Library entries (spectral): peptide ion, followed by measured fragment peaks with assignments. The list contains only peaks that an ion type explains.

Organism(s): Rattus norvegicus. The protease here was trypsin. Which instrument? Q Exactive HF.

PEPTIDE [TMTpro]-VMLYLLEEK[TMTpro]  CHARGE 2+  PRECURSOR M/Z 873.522
1746.044 999 p;
451.320 573 y(1);
811.470 524 b(4);
924.554 445 b(5);
404.283 436 b(1);
535.323 414 b(2);
648.408 408 b(3);
305.214 268 tag ion;
822.490 266 y(4);
709.406 261 y(3);
1098.636 222 y(6);
935.575 214 y(5);
1037.640 209 b(6);
1166.683 194 b(7);
580.360 179 y(2);
1342.762 171 y(8);
376.288 151 a(1);
562.352 141 y(2)-H2O;
1295.725 123 b(8);
1211.722 102 y(7);
136.076 75 Y immonium;
783.477 72 a(4);
620.413 62 a(3)
ID confidence: 99%